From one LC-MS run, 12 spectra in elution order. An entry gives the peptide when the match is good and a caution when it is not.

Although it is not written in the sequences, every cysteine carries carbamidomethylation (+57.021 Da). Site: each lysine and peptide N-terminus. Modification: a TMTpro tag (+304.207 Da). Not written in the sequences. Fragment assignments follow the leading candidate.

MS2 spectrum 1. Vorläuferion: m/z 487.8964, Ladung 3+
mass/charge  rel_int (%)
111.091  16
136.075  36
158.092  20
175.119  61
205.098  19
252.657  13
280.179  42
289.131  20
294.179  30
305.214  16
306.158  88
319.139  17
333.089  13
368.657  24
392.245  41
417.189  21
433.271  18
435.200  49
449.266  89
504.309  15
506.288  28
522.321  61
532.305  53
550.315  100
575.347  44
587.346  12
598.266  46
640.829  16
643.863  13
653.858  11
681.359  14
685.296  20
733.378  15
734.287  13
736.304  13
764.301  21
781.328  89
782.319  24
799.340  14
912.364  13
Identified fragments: 136.075 immonium Y; 158.092 y1-NH3; 175.119 y1; 289.131 y2-NH3; 305.214 cleaved tag; 306.158 y2; 392.245 b1; 417.189 y3-H2O; 435.200 y3; 449.266 b2; 522.321 a3; 532.305 b3-H2O; 550.315 b3; 598.266 y4; 681.359 b4; 764.301 y6-NH3; 781.328 y6; 912.364 y7
Best match: SGTMNS[-18.0106]YEMR (55%)
Measured neutral mass: 1460.667 Da

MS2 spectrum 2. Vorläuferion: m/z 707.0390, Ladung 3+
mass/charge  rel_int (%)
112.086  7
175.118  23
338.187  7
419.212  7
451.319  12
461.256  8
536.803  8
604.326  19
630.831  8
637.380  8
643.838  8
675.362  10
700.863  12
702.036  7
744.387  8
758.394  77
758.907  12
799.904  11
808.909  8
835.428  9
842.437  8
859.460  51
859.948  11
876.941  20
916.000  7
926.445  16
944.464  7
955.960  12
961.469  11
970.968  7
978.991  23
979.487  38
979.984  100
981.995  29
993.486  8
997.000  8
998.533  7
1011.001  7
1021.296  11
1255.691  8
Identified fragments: 112.086 immonium R-NH3; 175.118 y1; 604.326 b3; 630.831 b10++; 643.838 y12++; 675.362 b4; 744.387 y7-H2O; 758.394 y15++; 799.904 b14-H2O++; 808.909 b14++; 842.437 y8-NH3; 859.460 y8; 944.464 b7-H2O; 998.533 y9-NH3
Best match: PSDAASEAARPATSTLNR (90%)
Calculated mass: 2118.0990 Da
Mass error: -1.8 ppm
Protein: Eukaryotic translation initiation factor 4 gamma 1 (EIF4G1, Q04637)
Measured neutral mass: 2118.095 Da
Order taken from the database: P1-D3, A5-S6, E7-R10, P11-S14, T15-N17

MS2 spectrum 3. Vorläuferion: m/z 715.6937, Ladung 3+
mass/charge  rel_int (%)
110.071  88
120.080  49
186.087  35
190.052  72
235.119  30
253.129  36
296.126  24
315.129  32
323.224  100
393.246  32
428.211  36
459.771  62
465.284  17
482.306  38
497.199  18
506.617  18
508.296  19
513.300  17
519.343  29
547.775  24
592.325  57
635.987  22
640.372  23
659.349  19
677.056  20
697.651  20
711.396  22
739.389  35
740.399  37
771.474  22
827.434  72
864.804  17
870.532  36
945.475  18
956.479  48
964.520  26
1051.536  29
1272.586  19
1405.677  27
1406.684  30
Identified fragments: 110.071 immonium H; 120.080 immonium F; 465.284 y4-NH3; 482.306 y4; 592.325 b3; 711.396 a4; 739.389 b4; 740.399 y7; 827.434 y8; 956.479 y9; 1051.536 b8; 1405.677 y14; 1406.684 y14 isotope
Best match: DTAFPGASHESSGNPPLR with an M+1 precursor (90%)
Calculated mass: 2143.0619 Da
Protein: Rho-related BTB domain-containing protein 3 (RHOBTB3, O94955)
Measured neutral mass: 2144.059 Da (M+1 peak)
Order taken from the database: D1-A3, P5-S8, S12-N14, P15-R18

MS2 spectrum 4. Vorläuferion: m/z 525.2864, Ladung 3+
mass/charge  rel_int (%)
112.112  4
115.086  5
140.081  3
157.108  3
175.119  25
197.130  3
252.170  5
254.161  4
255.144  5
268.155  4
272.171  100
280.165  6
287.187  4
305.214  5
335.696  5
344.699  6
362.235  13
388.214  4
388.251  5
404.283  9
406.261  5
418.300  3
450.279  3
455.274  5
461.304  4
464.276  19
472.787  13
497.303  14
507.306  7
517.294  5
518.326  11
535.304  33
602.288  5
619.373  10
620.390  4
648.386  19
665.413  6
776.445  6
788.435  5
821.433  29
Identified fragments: 157.108 y1-H2O; 175.119 y1; 197.130 int. T[-18.0106]I; 254.161 y2-H2O; 255.144 y2-NH3; 272.171 y2; 305.214 cleaved tag; 406.261 b1; 507.306 a2; 517.294 b2-H2O; 535.304 b2; 602.288 y5; 620.390 a3; 648.386 b3; 776.445 b4
Best match: TELQT[-18.0106]ITNDPR (85%)
Calculated mass: 1572.8432 Da
Mass error: -3.7 ppm
Protein: Collagen alpha-3(VI) chain (COL6A3, P12111)
Measured neutral mass: 1572.837 Da
Order taken from the database: T5-I6, T7-D9

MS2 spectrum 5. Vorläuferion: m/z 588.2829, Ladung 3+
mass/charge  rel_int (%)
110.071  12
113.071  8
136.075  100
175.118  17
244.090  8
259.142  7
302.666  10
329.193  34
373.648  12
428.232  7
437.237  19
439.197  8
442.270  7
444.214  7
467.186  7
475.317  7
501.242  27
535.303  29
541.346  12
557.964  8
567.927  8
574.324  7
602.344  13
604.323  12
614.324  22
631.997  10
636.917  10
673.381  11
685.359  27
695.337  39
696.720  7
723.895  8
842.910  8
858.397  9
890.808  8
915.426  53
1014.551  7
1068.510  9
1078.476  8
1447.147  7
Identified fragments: 136.075 immonium Y; 175.118 y1; 244.090 int. GDA; 329.193 y3; 444.214 y4; 501.242 y5; 535.303 b2; 614.324 y6; 685.359 y7; 695.337 b3; 858.397 b4; 915.426 b5; 1068.510 y10; 1078.476 b6
Best match: TECYGYALGDAT[-18.0106]R (75%) or TECYGYALGD[-18.0106]ATR (10%)
Measured neutral mass: 1761.827 Da

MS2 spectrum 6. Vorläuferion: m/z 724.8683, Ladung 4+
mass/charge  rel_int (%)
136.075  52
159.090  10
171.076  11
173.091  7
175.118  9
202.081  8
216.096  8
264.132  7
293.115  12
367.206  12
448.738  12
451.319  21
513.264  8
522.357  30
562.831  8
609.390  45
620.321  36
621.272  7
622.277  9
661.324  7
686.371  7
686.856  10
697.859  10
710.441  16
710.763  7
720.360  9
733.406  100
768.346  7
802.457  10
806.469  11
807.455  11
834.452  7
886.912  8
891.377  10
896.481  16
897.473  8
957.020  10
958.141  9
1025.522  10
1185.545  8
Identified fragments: 136.075 immonium Y; 173.091 int. TA; 202.081 int. NS; 216.096 int. TN; 293.115 int. YE; 451.319 y1; 522.357 y2; 609.390 y3; 620.321 b3; 710.441 y4; 720.360 parent-NH3++++; 733.406 b4; 806.469 y5-H2O; 807.455 y5-NH3; 896.481 b5; 1025.522 b6; 1185.545 b7
Best match: DEAIYECTATNSLGEINTSAK with an M+1 precursor (90%)
Calculated mass: 2894.4465 Da
Protein: Receptor-type tyrosine-protein phosphatase F (PTPRF, P10586)
Measured neutral mass: 2895.444 Da (M+1 peak)
Order taken from the database: D1-A3, T8-N17

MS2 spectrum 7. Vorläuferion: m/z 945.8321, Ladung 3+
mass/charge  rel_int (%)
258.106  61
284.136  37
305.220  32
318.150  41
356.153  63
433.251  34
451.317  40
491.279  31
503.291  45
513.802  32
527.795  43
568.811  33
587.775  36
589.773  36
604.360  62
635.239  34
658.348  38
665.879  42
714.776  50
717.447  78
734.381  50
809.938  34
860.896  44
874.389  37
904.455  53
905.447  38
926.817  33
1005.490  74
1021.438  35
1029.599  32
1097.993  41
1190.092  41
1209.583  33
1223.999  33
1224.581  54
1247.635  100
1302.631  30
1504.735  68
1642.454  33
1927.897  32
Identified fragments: 491.279 b2; 503.291 y5; 604.360 b3; 665.879 b9++; 717.447 b4; 904.455 y9; 1005.490 y10; 1247.635 y12; 1504.735 y14
Best match: EGILQ[+0.9840]SRQIQEEITGNTEALSGR with an M+1 precursor (45%) or EGILQSRQ[+0.9840]IQEEITGNTEALSGR with an M+1 precursor (40%)
Protein: Alpha-parvin (PARVA, Q9NVD7)
Measured neutral mass: 2834.474 Da (M+1 peak)

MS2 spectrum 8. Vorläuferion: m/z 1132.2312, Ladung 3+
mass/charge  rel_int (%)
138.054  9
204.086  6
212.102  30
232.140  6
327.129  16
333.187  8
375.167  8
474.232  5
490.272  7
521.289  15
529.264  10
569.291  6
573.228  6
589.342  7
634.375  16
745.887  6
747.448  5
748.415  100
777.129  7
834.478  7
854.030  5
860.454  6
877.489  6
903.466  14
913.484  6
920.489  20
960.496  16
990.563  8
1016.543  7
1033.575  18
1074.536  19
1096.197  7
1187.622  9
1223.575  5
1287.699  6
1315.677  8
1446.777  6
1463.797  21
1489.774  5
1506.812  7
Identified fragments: 212.102 int. NP; 232.140 y2; 327.129 int. NPD; 333.187 y3; 521.289 b2; 634.375 b3; 748.415 b4; 960.496 b6; 1074.536 b7; 1187.622 b8; 1315.677 b9
Best match: TDLNPDNLQGGDDLDPN[+0.9840]YVLSSRVRTGR with an M+2 precursor (70%) or TDLNPDNLQGGDDLDPNYVLSSRVRTGR with an M+3 precursor (15%)
Protein: Creatine kinase B-type (CKB, P12277)
Measured neutral mass: 3393.672 Da (M+2 peak)

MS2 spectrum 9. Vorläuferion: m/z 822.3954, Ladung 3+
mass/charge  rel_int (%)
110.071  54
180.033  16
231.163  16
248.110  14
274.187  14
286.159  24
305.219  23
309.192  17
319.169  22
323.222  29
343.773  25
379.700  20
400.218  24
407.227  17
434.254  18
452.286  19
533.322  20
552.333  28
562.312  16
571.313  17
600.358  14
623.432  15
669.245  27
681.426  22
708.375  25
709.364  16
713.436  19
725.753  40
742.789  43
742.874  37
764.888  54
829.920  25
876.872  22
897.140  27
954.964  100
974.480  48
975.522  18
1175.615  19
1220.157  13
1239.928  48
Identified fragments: 110.071 immonium H; 286.159 b2++; 400.218 b4++; 434.254 b1; 571.313 b2; 600.358 y6; 713.436 y7; 876.872 b12++; 975.522 y9
Best match: EHIN[+0.9840]LGCDMDFDIAGPSIR (60%)
Measured neutral mass: 2464.164 Da

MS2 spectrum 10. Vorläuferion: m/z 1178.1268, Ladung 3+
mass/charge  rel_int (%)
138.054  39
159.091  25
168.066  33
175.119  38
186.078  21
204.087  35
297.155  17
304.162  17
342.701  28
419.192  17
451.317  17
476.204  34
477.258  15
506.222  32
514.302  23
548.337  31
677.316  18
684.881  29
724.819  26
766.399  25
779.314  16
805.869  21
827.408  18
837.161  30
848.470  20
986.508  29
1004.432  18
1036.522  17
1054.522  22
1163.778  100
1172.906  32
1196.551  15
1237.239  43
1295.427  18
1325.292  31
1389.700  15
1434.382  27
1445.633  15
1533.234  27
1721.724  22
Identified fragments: 159.091 immonium W; 175.119 y1; 304.162 y2; 419.192 y3; 506.222 y4; 1295.427 y11-H2O
Best match: CSNGNCINSIWWCDFDNDCGDMSDER with an M+1 precursor (60%)
Measured neutral mass: 3531.359 Da (M+1 peak)

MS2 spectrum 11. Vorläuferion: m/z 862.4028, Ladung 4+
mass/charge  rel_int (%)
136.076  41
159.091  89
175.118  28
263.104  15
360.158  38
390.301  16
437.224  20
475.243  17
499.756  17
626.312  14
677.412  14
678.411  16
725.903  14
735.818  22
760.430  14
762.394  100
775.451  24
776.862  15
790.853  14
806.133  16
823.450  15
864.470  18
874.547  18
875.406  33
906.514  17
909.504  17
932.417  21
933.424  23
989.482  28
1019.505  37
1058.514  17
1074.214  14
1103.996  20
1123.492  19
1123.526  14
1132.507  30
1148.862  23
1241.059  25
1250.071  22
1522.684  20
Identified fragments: 136.076 immonium Y; 159.091 immonium W; 175.118 y1; 390.301 a1; 762.394 b4; 932.417 y15++; 933.424 y23+++; 1019.505 b6; 1123.492 y19-NH3++; 1123.526 y9; 1148.862 parent+++
Best match: LNDDWAYGNDLDARPWDFQAEECALR with an M+2 precursor (60%)
Measured neutral mass: 3445.582 Da (M+2 peak)

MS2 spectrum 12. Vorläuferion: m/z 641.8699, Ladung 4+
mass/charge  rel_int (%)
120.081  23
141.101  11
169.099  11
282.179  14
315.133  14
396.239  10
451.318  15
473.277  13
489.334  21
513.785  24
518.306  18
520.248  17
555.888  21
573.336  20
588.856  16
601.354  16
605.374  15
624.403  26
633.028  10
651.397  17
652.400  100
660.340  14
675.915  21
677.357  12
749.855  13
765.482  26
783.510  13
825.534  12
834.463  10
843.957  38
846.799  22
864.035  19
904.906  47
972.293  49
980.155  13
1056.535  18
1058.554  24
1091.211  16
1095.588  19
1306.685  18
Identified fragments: 282.179 int. LPA; 489.334 b2; 518.306 int. PAIVH; 520.248 y8-NH3++; 624.403 a3; 652.400 b3; 660.340 y5-NH3; 677.357 y5; 765.482 b4; 843.957 y14++; 1056.535 y8; 1306.685 y10
Best match: LAYLLPAIVHINHQPYLER (80%)
Measured neutral mass: 2563.450 Da

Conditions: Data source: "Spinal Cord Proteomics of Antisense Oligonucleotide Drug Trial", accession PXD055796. The sample derives from Homo sapiens. The protease here was trypsin. Acquisition details: instrument Orbitrap Astral, fragmentation HCD.